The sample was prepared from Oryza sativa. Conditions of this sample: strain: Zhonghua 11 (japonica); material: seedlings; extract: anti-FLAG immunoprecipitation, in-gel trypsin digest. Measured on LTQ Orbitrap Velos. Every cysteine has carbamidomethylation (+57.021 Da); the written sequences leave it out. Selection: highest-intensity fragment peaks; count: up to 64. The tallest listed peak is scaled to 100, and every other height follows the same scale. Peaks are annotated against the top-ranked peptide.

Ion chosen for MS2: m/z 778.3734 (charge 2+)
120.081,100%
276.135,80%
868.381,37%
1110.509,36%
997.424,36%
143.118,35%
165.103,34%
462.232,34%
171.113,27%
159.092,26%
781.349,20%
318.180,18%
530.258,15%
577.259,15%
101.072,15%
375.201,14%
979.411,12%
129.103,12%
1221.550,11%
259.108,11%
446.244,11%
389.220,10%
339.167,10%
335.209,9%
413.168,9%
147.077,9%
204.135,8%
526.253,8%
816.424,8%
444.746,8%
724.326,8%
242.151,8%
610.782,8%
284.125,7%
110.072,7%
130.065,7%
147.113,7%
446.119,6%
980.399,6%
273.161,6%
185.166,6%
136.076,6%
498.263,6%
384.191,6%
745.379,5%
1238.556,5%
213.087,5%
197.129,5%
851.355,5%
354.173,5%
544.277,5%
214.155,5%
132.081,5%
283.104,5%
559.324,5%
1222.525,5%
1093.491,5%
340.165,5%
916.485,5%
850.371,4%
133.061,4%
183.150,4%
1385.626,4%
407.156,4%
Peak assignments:
m/z 147.113: y1
m/z 997.424: y8
m/z 1110.509: y9
m/z 1238.556: y10
m/z 1385.626: y11
m/z 171.113: b1
m/z 318.180: b2
m/z 446.244: b3
m/z 559.324: b4
m/z 129.103: y1-18
m/z 979.411: y8-18
m/z 980.399: y8-17
m/z 1093.491: y9-17
m/z 1221.550: y10-17
m/z 610.782: y10-18(2+)
m/z 526.253: b9-98(2+)
m/z 143.118: a1
m/z 389.220: FQL internal
m/z 101.072: imm. Q
m/z 110.072: imm. H
m/z 120.081: imm. F
Best candidate: (ac)-KFQLS(ph)GNHDFIK
Confidence: 0.95
Not ruled out: K(ac)FQLS(ph)GNHDFIK (prob. 0.05)
The fragments leave the site open.
PTMs: acetylation on the N-terminus and phosphorylation on S5
Calculated mass: 1554.7232 Da
Mass error: +5.8 ppm
Cleavages seen: 5 of 11
Residues whose order the peaks leave open: S5-I11